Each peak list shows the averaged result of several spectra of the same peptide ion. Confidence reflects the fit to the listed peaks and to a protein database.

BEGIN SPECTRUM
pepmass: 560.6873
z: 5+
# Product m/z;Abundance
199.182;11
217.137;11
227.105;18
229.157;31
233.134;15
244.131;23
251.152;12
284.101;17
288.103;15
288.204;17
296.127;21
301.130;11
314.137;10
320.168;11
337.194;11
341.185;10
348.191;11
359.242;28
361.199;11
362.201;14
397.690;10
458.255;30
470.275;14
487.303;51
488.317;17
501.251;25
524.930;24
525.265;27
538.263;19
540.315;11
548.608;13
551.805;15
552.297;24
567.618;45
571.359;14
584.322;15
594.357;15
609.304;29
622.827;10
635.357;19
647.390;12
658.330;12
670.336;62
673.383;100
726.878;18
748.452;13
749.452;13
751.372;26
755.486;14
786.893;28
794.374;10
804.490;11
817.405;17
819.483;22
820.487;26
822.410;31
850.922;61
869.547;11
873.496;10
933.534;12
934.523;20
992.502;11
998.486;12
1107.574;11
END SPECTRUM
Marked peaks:
y2+ 288.204
y3+ 359.242
y4+ 487.303
y5+ 673.383
y5++ 337.194
y7+ 873.496
b7+ 794.374
b7++ 397.690
b10+ 1107.574
b11++ 622.827
b14++ 751.372
b14+++ 501.251
b15++ 786.893
b15+++ 524.930
b16++ 822.410
b16+++ 548.608
b17++ 850.922
b17+++ 567.618
y4-NH3+ 470.275
b20-H2O++ 998.486
PE internal 227.105
HI internal 251.152
PES-H2O internal 296.127
PES internal 314.137
b15+++ isotope 525.265
Best match: ARDAGWHITVHAGEAAGPESIWQAIR (99%)
Molecular formula: C124H187N39O36
Residues the ladder does not order: A1-H7, I8-V10, A12-E14, P18-E19, S20-I21, I25-R26

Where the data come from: Species: Escherichia coli. Tandem mass spectra were obtained by HCD.